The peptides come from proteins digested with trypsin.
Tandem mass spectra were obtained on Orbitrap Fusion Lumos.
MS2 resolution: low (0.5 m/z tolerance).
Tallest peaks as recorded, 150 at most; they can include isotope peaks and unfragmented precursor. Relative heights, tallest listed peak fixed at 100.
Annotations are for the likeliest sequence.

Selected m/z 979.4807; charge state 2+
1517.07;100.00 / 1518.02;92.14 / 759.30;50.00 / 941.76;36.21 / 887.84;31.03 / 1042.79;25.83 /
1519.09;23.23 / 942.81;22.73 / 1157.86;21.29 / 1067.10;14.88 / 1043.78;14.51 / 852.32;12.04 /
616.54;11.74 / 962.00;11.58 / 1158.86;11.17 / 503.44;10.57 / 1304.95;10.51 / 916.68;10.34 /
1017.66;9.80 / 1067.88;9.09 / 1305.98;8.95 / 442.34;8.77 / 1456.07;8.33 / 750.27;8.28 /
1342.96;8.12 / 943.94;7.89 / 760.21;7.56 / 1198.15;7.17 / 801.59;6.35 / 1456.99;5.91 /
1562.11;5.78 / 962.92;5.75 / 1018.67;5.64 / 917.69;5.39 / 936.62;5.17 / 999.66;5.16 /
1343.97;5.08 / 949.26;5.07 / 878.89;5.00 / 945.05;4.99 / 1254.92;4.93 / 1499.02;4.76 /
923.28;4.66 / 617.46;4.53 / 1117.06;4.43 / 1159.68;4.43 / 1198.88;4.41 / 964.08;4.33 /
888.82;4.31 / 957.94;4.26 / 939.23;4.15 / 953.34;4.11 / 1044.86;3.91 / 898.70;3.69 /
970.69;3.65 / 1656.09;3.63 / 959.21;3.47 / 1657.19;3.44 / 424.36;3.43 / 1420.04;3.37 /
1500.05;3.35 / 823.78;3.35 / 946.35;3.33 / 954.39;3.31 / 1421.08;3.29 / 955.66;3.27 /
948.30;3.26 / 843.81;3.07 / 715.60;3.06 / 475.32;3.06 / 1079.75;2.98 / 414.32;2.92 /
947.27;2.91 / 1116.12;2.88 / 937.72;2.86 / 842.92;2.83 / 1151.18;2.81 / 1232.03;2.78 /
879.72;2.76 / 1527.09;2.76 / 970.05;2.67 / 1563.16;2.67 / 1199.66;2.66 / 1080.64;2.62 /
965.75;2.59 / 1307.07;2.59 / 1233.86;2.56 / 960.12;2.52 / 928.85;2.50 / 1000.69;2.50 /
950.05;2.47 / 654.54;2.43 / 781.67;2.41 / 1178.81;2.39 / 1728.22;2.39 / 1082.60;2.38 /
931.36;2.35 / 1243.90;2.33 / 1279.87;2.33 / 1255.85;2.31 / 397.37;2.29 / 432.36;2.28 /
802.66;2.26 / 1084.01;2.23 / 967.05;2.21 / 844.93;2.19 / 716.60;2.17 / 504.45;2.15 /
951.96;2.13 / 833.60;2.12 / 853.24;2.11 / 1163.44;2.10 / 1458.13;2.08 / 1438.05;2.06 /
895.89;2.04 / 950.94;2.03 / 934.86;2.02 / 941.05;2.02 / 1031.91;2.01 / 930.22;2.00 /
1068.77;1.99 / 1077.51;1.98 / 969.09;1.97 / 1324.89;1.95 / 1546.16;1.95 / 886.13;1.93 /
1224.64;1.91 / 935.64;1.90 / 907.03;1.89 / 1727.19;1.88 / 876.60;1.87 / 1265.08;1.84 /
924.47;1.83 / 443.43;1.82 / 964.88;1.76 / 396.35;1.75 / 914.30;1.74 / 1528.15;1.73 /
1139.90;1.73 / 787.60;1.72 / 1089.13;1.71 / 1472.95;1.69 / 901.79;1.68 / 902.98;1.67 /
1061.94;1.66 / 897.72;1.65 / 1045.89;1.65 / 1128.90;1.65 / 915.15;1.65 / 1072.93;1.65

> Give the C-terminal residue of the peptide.
The residue is arginine (R).

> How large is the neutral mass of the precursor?
By the relation M = (m/z − 1.00728) × 2, M is 1956.947 Da.

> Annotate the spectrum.
432.36	y4
503.44	y5 +A
616.54	y6 +I
715.60	y7 +V
941.76	y9 +PE
1042.79	y10 +T
1157.86	y11 +D
1304.95	y12 +F
1420.04	y13 +D
1517.07	y14 +P
759.30	y14++
852.32	y16++ +GE
887.84	y17++ +A
442.34	b5
654.54	b7 +PD
801.59	b8 +F
916.68	b9 +D
1017.66	b10 +T
1243.90	b12 +PE
1342.96	b13 +V
1456.07	b14 +I
1527.09	b15 +A
1656.09	b16 +E
750.27	y14-H2O++
898.70	b9-H2O
999.66	b10-H2O
443.43	b5 iso1
504.45	y5 iso1
617.46	y6 iso1
802.66	b8 iso1
917.69	b9 iso1
942.81	y9 iso1
1000.69	b10-H2O iso1
1018.67	b10 iso1
1043.78	y10 iso1
1158.86	y11 iso1
1305.98	y12 iso1
1343.97	b13 iso1
1421.08	y13 iso1
1456.99	b14 iso1
1518.02	y14 iso1
1528.15	b15 iso1
1657.19	b16 iso1

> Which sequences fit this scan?
LAAGEPDFDTPEVIAEAGR (high)

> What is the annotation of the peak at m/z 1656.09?
The peak at m/z 1656.09 is assigned to b16, which represents the first 16 residues (LAAGEPDFDTPEVIAE), charge 1+.

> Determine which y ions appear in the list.
y4, y5, y6, y7, y9, y10, y11, y12, y13, y14, y16 and y17.

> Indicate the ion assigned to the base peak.
m/z: 1517.07 | Ion: y14 | Description: the last 14 residues (PDFDTPEVIAEAGR), charge 1+

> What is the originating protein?
Aminotransferase class I/classII large domain-containing protein (SELMODRAFT_234146, D8SI56), residues 20 to 38; it is shared, with other genes numbering 1.